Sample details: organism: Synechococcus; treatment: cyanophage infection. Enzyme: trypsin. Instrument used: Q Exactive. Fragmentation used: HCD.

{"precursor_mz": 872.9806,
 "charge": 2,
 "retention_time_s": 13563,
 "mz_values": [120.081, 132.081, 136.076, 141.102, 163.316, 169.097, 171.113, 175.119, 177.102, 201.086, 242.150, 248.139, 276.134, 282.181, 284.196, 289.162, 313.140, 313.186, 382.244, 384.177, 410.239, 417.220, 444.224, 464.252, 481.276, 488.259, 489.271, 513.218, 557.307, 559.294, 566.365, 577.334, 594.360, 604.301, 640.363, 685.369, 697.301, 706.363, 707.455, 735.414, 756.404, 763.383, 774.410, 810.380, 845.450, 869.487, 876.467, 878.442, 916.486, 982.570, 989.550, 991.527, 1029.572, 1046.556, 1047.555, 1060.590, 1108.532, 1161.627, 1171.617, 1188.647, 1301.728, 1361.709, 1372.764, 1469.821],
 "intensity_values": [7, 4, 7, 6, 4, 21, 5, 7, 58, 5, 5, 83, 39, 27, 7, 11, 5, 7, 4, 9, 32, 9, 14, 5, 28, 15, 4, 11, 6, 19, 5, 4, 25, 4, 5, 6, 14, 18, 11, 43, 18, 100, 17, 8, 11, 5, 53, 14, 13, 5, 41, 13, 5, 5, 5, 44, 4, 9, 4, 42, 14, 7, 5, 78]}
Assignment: (cam)-FAPALQALLGFAAQGGR
ID confidence: medium
Ion assignments:
120.081 → imm(F)
141.102 → int. AP-CO
169.097 → int. AP
171.113 → int. LG
175.119 → y(1)+
177.102 → a(1)+
242.150 → int. LQ
248.139 → a(2)+
276.134 → b(2)+
282.181 → int. PAL
284.196 → int. LLG
289.162 → y(3)+
313.186 → int. ALQ
410.239 → int. PALQ
417.220 → y(4)+
444.224 → b(4)+
481.276 → int. PALQA
488.259 → y(5)+
557.307 → b(5)+
559.294 → y(6)+
594.360 → int. PALQAL
685.369 → b(6)+
706.363 → y(7)+
735.414 → y(15)++
756.404 → b(7)+
763.383 → y(8)+
869.487 → b(8)+
876.467 → y(9)+
982.570 → b(9)+
989.550 → y(10)+
1060.590 → y(11)+
1171.617 → y(12)-NH3+
1188.647 → y(12)+
1301.728 → y(13)+
1372.764 → y(14)+
1469.821 → y(15)+